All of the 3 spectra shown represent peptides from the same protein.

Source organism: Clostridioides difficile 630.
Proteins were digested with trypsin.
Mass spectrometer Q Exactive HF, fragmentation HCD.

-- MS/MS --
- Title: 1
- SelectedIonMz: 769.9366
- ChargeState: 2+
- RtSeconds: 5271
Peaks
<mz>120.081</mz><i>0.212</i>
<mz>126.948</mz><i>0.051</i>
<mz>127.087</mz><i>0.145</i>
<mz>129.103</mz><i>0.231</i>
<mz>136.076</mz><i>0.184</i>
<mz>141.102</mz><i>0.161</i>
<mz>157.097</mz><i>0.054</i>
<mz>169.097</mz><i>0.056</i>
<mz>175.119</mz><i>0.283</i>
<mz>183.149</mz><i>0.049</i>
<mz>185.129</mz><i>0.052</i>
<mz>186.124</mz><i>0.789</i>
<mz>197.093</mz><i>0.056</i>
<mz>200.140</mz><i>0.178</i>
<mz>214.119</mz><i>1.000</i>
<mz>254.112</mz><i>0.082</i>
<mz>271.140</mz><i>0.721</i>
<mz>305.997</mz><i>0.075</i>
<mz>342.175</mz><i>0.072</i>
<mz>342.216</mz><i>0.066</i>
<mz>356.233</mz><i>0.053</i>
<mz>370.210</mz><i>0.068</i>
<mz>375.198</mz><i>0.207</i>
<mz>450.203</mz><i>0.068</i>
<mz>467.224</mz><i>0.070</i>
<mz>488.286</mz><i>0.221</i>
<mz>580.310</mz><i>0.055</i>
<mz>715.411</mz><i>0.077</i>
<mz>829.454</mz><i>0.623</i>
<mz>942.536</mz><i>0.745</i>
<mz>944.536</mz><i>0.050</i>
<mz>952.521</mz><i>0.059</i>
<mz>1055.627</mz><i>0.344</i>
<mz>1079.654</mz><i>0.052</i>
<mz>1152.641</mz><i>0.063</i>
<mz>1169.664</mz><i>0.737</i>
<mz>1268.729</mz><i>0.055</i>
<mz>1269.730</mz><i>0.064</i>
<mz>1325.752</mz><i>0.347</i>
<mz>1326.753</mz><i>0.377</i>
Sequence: NVGVNIINNIIAER
Posterior probability: 99%
Also possible: n/a
Interpreted peaks: 129.10 is internal VG-CO | 157.10 is internal VG | 175.12 is y(1) | 185.13 is internal IA | 186.12 is a(2) | 197.09 is b(2)-NH3 | 214.12 is b(2) | 254.11 is b(3)-NH3 | 271.14 is b(3) | 342.18 is internal INN | 342.22 is a(4) | 370.21 is b(4) | 375.20 is y(3) | 467.22 is b(5)-NH3 | 488.29 is y(4) | 580.31 is b(6)-NH3 | 715.41 is y(6) | 829.45 is y(7) | 942.54 is y(8) | 1055.63 is y(9) | 1152.64 is y(10)-NH3 | 1169.66 is y(10) | 1268.73 is y(11) | 1269.73 is y(11) iso1 | 1325.75 is y(12) | 1326.75 is y(12) iso1

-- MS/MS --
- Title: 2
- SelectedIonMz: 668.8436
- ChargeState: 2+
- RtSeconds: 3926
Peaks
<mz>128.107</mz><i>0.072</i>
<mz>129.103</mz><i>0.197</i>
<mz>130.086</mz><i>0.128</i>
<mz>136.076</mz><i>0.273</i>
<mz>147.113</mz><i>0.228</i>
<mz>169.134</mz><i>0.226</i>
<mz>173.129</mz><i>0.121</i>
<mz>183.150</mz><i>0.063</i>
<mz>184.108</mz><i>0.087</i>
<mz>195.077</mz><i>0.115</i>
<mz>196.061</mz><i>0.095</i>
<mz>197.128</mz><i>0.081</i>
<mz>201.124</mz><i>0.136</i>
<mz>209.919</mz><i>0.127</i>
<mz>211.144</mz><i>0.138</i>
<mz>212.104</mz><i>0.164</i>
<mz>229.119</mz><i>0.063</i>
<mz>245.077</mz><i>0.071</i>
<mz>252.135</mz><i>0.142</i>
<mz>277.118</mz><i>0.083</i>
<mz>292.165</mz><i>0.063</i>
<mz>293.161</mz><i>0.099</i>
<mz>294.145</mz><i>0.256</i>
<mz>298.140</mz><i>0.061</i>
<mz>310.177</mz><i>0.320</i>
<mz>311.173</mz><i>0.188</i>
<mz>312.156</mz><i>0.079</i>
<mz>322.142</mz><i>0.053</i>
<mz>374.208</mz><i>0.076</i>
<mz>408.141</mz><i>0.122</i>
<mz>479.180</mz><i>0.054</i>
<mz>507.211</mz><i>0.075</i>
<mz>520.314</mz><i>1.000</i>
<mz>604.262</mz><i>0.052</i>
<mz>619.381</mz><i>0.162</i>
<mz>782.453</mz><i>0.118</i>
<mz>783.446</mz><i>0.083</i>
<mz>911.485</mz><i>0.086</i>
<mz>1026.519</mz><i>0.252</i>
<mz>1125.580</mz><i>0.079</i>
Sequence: NPVDEYVPLYK
Posterior probability: 99%
Also possible: n/a
Interpreted peaks: 129.10 is y(1)-H2O | 130.09 is y(1)-NH3 | 136.08 is imm. Y | 147.11 is y(1) | 169.13 is internal PV-CO | 183.15 is internal PL-CO | 184.11 is a(2) | 195.08 is b(2)-NH3 | 197.13 is internal PV | 211.14 is internal PL | 212.10 is b(2) | 245.08 is internal DE | 292.17 is y(2)-H2O | 293.16 is b(3)-H2O | 294.15 is b(3)-NH3 | 310.18 is y(2) | 311.17 is b(3) | 312.16 is internal PVD | 374.21 is internal PLY | 408.14 is internal DEY | 507.21 is internal VDEY | 520.31 is y(4) | 604.26 is internal PVDEY | 619.38 is y(5) | 782.45 is y(6) | 911.49 is y(7) | 1026.52 is y(8) | 1125.58 is y(9)

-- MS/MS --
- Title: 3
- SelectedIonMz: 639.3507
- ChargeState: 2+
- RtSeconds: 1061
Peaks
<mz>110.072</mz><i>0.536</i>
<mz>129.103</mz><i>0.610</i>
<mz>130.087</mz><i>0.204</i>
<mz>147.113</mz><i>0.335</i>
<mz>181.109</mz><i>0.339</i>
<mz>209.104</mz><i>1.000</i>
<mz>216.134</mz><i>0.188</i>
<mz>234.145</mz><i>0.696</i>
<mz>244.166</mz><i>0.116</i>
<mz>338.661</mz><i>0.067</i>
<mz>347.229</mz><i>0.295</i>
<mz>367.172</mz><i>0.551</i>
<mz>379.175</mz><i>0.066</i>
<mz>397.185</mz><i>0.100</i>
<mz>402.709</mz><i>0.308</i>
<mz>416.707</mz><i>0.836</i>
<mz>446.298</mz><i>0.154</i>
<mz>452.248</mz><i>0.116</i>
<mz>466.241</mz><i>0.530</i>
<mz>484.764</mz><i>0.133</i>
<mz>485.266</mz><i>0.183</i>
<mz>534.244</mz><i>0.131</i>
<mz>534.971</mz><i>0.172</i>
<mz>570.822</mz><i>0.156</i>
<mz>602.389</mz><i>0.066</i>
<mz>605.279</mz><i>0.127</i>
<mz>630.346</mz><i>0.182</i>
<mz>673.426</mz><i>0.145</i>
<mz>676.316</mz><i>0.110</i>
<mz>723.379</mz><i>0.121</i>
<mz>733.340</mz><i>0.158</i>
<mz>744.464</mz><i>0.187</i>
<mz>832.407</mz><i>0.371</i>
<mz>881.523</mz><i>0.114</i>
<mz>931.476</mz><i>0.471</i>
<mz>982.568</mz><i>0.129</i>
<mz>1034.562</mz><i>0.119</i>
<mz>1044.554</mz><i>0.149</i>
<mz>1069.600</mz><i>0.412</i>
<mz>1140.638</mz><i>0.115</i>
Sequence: HASTHAAGVVISK
Posterior probability: 99%
Also possible: n/a
Interpreted peaks: 110.07 is imm. H | 129.10 is y(1)-H2O | 130.09 is y(1)-NH3 | 147.11 is y(1) | 181.11 is a(2) | 209.10 is b(2) | 216.13 is y(2)-H2O | 234.15 is y(2) | 338.66 is b(7)(2+) | 347.23 is y(3) | 367.17 is b(8)(2+) | 379.18 is b(4)-H2O | 397.19 is b(4) | 416.71 is b(9)(2+) | 446.30 is y(4) | 466.24 is b(10)(2+) | 534.24 is b(5) | 570.82 is y(12)(2+) | 602.39 is y(6) | 605.28 is b(6) | 630.35 is parent-H2O(2+) | 673.43 is y(7) | 676.32 is b(7) | 733.34 is b(8) | 744.46 is y(8) | 832.41 is b(9) | 881.52 is y(9) | 931.48 is b(10) | 982.57 is y(10) | 1044.55 is b(11) | 1069.60 is y(11) | 1140.64 is y(12)

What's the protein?
DNA polymerase III subunit alpha (dnaE, Q180P3).

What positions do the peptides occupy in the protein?
HASTHAAGVVISK (504-516), NPVDEYVPLYK (517-527), NVGVNIINNIIAER (840-853).

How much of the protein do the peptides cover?
They cover 3% of the protein, 38 of its 1189 residues.